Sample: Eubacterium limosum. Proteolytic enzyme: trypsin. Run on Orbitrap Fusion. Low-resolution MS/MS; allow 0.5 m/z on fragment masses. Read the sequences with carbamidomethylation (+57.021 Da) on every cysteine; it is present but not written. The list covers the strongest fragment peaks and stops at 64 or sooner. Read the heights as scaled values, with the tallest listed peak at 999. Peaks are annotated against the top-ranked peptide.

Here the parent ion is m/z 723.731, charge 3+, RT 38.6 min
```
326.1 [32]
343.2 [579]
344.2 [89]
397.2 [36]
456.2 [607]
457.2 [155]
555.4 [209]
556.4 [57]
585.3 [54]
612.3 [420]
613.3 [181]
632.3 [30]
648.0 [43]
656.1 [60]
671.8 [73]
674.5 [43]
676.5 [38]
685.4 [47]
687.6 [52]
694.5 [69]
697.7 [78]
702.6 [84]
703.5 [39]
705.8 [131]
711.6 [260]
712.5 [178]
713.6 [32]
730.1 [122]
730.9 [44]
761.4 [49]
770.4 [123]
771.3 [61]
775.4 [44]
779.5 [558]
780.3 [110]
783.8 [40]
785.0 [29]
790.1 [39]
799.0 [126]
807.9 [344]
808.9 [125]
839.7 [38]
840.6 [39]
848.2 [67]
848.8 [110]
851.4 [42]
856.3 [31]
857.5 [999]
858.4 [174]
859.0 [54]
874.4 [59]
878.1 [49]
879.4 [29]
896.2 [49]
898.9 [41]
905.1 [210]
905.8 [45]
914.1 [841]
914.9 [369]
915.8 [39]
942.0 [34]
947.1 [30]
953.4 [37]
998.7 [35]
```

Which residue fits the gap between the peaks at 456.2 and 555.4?
The difference is 99.2, which corresponds to valine (V), residue mass 99.1.

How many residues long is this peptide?
Length: 22 residues.

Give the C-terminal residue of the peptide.
R, arginine.

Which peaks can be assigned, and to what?
- y3 +PAR, 343.2
- y4 +I, 456.2
- y5 +V, 555.4
- y6 +G, 612.3
- y7 +V, 711.6
- y18(2+), 878.1
- b8, 775.4
- b9 +V, 874.4
- b15(2+), 730.1
- b16(2+) +V, 779.5
- b17(2+) +G, 807.9
- b18(2+) +V, 857.5
- b4-H2O, 397.2
- b16-H2O(2+), 770.4
- b17-H2O(2+), 799.0
- y4 iso1, 457.2
- y5 iso1, 556.4
- y6 iso1, 613.3

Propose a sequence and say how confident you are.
{"ELTASTATVELAAEAVGVIPAR": 0.99}

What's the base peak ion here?
The peak at m/z 857.5 is the ion b18(2+), which here means the first 18 residues (ELTASTATVELAAEAVGV), charge 2+.